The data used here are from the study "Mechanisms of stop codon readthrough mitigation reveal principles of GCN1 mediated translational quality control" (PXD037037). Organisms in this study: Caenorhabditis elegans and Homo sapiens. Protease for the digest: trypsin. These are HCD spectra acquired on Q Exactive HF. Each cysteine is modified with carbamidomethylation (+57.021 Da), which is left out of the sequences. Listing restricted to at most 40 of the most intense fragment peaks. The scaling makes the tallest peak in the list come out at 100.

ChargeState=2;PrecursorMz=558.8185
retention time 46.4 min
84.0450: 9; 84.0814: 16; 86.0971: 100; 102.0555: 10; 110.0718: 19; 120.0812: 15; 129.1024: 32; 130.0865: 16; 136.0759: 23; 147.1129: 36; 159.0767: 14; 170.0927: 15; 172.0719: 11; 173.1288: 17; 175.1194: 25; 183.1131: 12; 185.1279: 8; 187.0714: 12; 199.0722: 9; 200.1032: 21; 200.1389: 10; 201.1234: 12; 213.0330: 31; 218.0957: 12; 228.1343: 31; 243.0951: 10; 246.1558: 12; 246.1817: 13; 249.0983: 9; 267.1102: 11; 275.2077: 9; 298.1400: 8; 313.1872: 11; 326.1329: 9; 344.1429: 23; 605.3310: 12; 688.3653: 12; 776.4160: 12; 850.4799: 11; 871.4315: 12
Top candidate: INLATVDDKK
Probability: 0.90
Also possible: nothing close
Modifications: none
Chemical formula: C48H85N13O17
Monoisotopic mass: 1115.6186 Da
Mass error: +3.4 ppm
Matched intensity: 38%
Bond coverage: 4 of 9
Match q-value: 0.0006
Protein match: DeHydrogenases, Short chain (dhs-22, Q9XVS9)
Residues: 193-202
Species: Caenorhabditis elegans
Identified fragments: 84.0814 K-NH3 immonium, 86.0971 L/I immonium, 129.1024 y1-H2O, 130.0865 y1-NH3, 147.1129 y1, 200.1389 a2, 228.1343 b2, 275.2077 y2, 776.4160 y7